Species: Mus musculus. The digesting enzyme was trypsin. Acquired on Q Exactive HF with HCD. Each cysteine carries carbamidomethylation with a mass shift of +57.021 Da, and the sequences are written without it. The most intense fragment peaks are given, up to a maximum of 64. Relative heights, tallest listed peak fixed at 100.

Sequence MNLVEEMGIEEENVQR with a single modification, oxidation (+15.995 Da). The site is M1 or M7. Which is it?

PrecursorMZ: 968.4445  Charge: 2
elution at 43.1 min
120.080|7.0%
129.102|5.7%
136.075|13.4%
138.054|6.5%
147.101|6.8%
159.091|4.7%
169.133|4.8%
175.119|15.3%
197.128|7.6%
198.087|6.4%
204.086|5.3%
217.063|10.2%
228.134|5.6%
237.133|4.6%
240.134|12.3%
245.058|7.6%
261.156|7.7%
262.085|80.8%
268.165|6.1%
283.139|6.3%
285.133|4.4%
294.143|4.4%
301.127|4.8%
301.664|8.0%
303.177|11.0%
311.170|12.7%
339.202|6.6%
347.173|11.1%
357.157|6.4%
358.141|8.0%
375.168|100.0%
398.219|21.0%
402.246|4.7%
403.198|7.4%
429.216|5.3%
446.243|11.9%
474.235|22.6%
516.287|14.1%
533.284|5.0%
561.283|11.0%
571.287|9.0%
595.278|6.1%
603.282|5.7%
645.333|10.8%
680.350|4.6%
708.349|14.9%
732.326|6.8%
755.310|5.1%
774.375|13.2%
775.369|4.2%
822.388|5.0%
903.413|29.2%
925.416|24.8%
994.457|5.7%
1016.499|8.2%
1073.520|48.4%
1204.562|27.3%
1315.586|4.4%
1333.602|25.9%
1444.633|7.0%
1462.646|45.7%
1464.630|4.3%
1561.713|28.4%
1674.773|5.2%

Position of the modification: M1. Written out: M(+15.99)NLVEEMGIEEENVQR. The assignment to M1 agrees with b2 at 262.085, b3 at 375.168 and y12 at 1462.646, while the assignment to M7 does not.

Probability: 99%
Peaks accounted for:
175.119: y1
198.087: b2-CH4SO
228.134: internal-NL
245.058: b2-NH3
262.085: b2
303.177: y2
311.170: b3-CH4SO
347.173: a3
357.157: b3-H2O
358.141: b3-NH3
375.168: b3
402.246: y3
446.243: a4
474.235: b4
516.287: y4
603.282: b5
645.333: y5
732.326: b6
774.375: y6
903.413: y7
1016.499: y8
1073.520: y9
1204.562: y10
1315.586: y11-H2O
1333.602: y11
1444.633: y12-H2O
1462.646: y12
1561.713: y13